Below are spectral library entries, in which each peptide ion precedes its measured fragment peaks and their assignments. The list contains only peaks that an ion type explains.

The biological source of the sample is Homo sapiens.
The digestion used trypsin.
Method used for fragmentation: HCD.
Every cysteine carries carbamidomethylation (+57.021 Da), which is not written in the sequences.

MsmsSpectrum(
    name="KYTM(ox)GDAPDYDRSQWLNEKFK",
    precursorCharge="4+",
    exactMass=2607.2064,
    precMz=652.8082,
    peaks={120.081: (95, "imm. F"), 129.102: (999, "y(1)-H2O"), 130.086: (117, "y(1)-NH3"), 136.076: (252, "imm. Y"), 147.113: (174, "y(1)"), 159.092: (454, "imm. W"), 185.092: (173, "internal-PD-CO"), 205.064: (115, "internal-M(ox)G"), 213.087: (199, "internal-PD"), 228.134: (141, "internal-LN"), 240.134: (313, "internal-EK-H2O"), 244.093: (164, "internal-NE"), 249.091: (92, "internal-TM(ox)"), 258.145: (108, "internal-EK"), 261.623: (59, "b(4)-H2O++"), 276.170: (85, "y(2)-H2O"), 292.165: (155, "b(2)"), 294.181: (430, "y(2)"), 299.139: (67, "b(5)++"), 320.092: (88, "internal-M(ox)GD"), 356.652: (115, "b(6)++"), 372.189: (75, "internal-NEK"), 393.214: (111, "b(3)"), 421.139: (158, "internal-TM(ox)GD"), 422.276: (204, "y(3)"), 476.251: (126, "b(4)-CH4SO"), 519.257: (112, "internal-NEKF"), 540.251: (97, "b(4)"), 551.320: (92, "y(4)"), 597.271: (100, "b(5)"), 609.299: (150, "y(14)+++"), 648.298: (173, "b(6)-CH4SO"), 665.362: (411, "y(5)"), 712.296: (626, "b(6)"), 719.337: (190, "b(7)-CH4SO"), 725.880: (113, "y(11)++"), 755.343: (100, "a(7)"), 765.318: (114, "b(7)-H2O"), 778.445: (174, "y(6)"), 783.335: (277, "b(7)"), 807.407: (345, "y(12)++"), 822.847: (218, "b(14)++"), 856.408: (148, "y(13)-NH3++"), 864.920: (509, "y(13)++"), 904.440: (109, "y(14)-H2O++"), 913.447: (435, "y(14)++"), 915.899: (72, "b(15)++"), 964.527: (106, "y(7)")}
)
Confidence in the match: confident

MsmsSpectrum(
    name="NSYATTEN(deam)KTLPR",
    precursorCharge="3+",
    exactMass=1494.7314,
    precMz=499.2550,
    peaks={136.077: (545, "imm. Y"), 145.098: (60, "internal-AT-CO"), 155.083: (15, "internal-AT-H2O"), 173.093: (73, "internal-AT"), 174.089: (426, "a(2)"), 175.107: (25, "internal-TT-CO"), 175.121: (89, "y(1)"), 184.073: (60, "b(2)-H2O"), 185.058: (31, "b(2)-NH3"), 185.093: (72, "internal-TT-H2O"), 202.084: (242, "b(2)"), 203.104: (70, "internal-TT"), 207.114: (167, "internal-YA-CO"), 213.089: (15, "internal-TE-H2O"), 223.109: (299, "internal-SY-CO"), 231.100: (60, "internal-TE"), 233.094: (84, "internal-SY-H2O"), 235.109: (115, "internal-YA"), 244.131: (54, "internal-N(deam)K"), 251.104: (116, "internal-SY"), 255.147: (103, "y(2)-NH3"), 272.173: (385, "y(2)"), 307.705: (25, "y(5)++"), 336.157: (30, "internal-YAT"), 346.129: (30, "internal-TEN(deam)"), 347.138: (89, "b(3)-H2O"), 348.126: (61, "b(3)-NH3"), 365.150: (117, "b(3)"), 365.218: (79, "y(6)++"), 385.258: (212, "y(3)"), 420.736: (60, "y(7)-H2O++"), 429.740: (63, "y(7)++"), 447.176: (32, "internal-TTEN(deam)"), 471.264: (95, "y(8)-H2O++"), 474.224: (16, "internal-TEN(deam)K"), 480.265: (389, "y(8)++"), 486.307: (650, "y(4)"), 493.255: (26, "precursor-H2O+++"), 521.784: (129, "y(9)-H2O++"), 530.789: (723, "y(9)++"), 557.304: (200, "y(10)-H2O++"), 566.308: (999, "y(10)++"), 614.403: (407, "y(5)"), 638.838: (103, "y(11)-H2O++"), 647.840: (397, "y(11)++"), 682.349: (28, "y(12)-H2O++"), 691.357: (158, "y(12)++"), 729.431: (361, "y(6)"), 858.475: (319, "y(7)"), 959.523: (305, "y(8)"), 1060.572: (219, "y(9)"), 1131.604: (84, "y(10)")}
)
Confidence in the match: confident